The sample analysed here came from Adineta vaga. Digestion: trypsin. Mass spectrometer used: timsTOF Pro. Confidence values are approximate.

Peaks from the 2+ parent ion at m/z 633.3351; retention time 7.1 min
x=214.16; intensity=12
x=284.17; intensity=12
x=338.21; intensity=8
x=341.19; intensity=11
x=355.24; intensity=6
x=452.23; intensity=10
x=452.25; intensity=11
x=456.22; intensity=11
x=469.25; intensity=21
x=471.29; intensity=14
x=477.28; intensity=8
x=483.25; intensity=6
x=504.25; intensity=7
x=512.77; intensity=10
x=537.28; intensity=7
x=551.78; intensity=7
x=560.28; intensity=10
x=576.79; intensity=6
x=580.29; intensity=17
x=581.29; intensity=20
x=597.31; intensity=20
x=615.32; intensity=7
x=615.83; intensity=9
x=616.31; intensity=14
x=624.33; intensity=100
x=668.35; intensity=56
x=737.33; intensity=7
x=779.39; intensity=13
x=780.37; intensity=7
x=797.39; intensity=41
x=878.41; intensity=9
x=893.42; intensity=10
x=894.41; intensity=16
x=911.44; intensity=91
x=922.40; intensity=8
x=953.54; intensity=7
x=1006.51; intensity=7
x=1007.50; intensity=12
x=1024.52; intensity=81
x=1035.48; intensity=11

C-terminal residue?
Lysine (K).

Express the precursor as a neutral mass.
The value is 1264.656 Da, the product of (m/z − 1.00728) and 2.

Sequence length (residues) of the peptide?
It contains 11 residues.

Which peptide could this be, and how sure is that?
1. QIINEAQQGHK, probability 99%

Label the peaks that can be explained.
y2 284.17 | y3 341.19 | y4 469.25 | y5 597.31 | y6 668.35 | y7 797.39 | y8 911.44 | y8^2 456.22 | y9 1024.52 | y9^2 512.77 | b3 355.24 | b10^2 560.28 | y4-NH3 452.23 | y7-NH3 780.37 | y8-H2O 893.42 | y8-NH3 894.41 | y9-H2O 1006.51 | y9-NH3 1007.50 | y9-NH3^2 504.25 | b3-NH3 338.21 | b4-NH3 452.25 | b5-NH3 581.29 | b7-H2O 779.39 | b10-NH3^2 551.78 | a2 214.16 | precursor-H2O^2 624.33

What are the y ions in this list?
y2, y3, y4, y5, y6, y7, y8 and y9.

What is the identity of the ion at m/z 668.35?
m/z 668.35, ion y6, the last 6 residues (AQQGHK), charge 1+.